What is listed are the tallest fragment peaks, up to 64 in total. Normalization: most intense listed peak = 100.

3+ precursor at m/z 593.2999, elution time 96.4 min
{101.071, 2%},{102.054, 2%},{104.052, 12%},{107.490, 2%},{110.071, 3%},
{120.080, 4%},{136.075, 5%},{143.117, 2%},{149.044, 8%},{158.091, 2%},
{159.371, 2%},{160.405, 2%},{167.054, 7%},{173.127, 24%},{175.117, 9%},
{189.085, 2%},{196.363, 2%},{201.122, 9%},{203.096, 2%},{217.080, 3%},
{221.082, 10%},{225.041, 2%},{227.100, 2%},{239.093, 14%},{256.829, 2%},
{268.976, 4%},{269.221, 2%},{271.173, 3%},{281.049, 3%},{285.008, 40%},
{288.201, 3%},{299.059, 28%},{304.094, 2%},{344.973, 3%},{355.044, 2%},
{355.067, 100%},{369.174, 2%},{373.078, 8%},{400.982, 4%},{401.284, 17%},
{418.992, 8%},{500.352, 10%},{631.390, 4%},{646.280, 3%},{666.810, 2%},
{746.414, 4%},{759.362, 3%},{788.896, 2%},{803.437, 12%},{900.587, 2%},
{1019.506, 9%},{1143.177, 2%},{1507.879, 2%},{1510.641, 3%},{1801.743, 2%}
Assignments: 175.117 is y1 +R | 288.201 is y2 +L | 401.284 is y3 +L | 500.352 is y4 +V | 631.390 is y5 +M | 746.414 is y6 +D | 803.437 is y7 +G | 1019.506 is y9 +SE | 201.122 is b2 +SL | 646.280 is b6 | 759.362 is b7 +I | 158.091 is y1-17 | 271.173 is y2-17 | 173.127 is a2 | 304.094 is int(GDM) | 101.071 is immonium Q | 102.054 is immonium E | 104.052 is immonium M
Interpretation: SLMEQGISEGDMVLLR (0.99)
Modifications: none | Error: +1.6 ppm | Explained intensity: 31% | Cleavages seen: 10 of 15 | Species: Brugia malayi | Residues the ladder does not order: S1-L2, M3-G6, S8-E9

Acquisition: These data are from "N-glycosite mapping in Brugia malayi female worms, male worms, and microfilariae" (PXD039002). The origin of the sample is Brugia malayi. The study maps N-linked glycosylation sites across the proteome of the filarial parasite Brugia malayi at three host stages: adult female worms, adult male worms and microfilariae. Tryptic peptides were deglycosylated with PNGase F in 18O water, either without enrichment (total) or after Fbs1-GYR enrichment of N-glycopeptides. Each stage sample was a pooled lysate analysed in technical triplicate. Sample details: material: whole worms; time: adult female; treatment: PNGase F deglycosylation in 18O water; extract: total tryptic peptides (no enrichment). The protein sample was treated with trypsin for digestion. Run on Q Exactive, fragmented with HCD.